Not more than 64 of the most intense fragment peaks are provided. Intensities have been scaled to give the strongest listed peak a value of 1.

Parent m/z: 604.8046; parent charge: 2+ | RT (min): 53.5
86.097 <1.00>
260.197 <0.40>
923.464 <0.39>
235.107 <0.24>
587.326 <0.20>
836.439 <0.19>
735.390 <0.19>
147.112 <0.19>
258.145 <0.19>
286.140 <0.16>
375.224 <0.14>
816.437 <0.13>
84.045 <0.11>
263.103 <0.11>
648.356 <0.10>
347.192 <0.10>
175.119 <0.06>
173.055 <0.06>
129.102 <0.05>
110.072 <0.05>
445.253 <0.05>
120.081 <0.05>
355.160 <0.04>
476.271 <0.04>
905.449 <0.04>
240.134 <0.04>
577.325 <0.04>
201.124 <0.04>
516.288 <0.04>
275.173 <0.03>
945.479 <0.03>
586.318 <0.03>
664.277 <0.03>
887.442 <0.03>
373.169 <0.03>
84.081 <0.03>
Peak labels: 84.08 [immonium K-NH3], 86.10 [immonium L/I], 129.10 [y1-H2O], 147.11 [y1], 173.06 [b2], 201.12 [int LS], 258.15 [a3], 260.20 [y2], 286.14 [b3], 355.16 [b4-H2O], 373.17 [b4], 375.22 [y3], 476.27 [y4], 577.33 [y5], 648.36 [y6], 735.39 [y7], 836.44 [y8], 905.45 [y9-H2O], 923.46 [y9]
Candidate peptides:
* DGLSTSATTN(+0.98)LK - 99%
Modified residues: deamidation on N10 | Elemental formula: C49H85N13O22 | Precursor neutral mass: 1207.595 Da | Residues whose order the peaks leave open: D1-G2

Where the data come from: The sample was digested using trypsin. The measurements were made on Q Exactive Plus.